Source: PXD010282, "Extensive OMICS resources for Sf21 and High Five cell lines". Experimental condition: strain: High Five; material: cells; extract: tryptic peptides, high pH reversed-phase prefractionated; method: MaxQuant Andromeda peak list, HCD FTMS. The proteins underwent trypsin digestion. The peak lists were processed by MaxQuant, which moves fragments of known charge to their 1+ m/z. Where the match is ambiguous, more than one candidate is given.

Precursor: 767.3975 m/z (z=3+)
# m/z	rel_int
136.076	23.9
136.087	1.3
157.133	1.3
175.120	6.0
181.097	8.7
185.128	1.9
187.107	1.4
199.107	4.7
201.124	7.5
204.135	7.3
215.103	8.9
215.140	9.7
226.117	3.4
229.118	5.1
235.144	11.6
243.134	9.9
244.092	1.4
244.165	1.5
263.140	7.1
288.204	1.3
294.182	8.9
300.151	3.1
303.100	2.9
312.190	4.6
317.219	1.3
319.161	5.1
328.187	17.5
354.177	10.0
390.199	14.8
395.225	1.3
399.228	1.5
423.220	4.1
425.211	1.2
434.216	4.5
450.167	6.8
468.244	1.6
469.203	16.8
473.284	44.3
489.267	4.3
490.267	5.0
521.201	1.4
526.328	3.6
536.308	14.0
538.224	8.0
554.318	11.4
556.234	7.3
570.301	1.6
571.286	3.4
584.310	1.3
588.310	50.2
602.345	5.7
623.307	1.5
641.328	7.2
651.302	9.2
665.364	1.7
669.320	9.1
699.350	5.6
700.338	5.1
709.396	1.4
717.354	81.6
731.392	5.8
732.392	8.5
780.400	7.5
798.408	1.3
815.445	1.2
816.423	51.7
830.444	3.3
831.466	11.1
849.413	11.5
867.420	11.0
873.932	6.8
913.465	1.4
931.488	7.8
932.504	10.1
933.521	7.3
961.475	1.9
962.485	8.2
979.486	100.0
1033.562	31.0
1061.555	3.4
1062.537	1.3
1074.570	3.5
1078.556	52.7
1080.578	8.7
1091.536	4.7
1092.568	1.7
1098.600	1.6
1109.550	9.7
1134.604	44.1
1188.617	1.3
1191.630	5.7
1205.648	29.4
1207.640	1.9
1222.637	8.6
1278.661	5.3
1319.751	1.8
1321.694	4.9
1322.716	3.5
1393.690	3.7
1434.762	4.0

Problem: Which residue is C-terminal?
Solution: Arginine, R.

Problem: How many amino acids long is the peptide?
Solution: Residue count: 21.

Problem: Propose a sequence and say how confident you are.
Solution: {"LEPTLPGAQDSIVYVEN(+0.98)GQLR": "99%"}

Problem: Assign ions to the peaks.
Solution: {"175.120": "y1", "288.204": "y2", "473.284": "y4", "588.310": "y5", "717.354": "y6", "816.423": "y7", "979.486": "y8", "1078.556": "y9", "1191.630": "y10", "1278.661": "y11", "1393.690": "y12", "873.932": "y16(2+)", "243.134": "b2", "554.318": "b5", "1109.550": "b11", "1222.637": "b12", "1321.694": "b13", "571.286": "y5-17", "699.350": "y6-18", "798.408": "y7-18", "961.475": "y8-18", "423.220": "b4-18", "536.308": "b5-18", "1091.536": "b11-18", "215.140": "a2", "312.190": "a3", "526.328": "a5", "181.097": "int PT-18", "199.107": "int PT", "201.124": "int SI", "226.117": "int PGA", "229.118": "int VE", "235.144": "int VY-28", "244.092": "int QD", "263.140": "int VY", "354.177": "int PGAQ", "469.203": "int PGAQD", "556.234": "int PGAQDS", "136.076": "Y immonium"}

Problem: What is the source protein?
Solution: Tetratricopeptide repeat protein 4-like (LOC113494185, A0A7E5VIU9, Trichoplusia ni), residues 260 to 280.

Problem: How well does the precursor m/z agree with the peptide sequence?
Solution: The calculated m/z is 767.3971, so the error is +0.5 ppm.

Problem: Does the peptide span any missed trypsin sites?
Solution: There are none.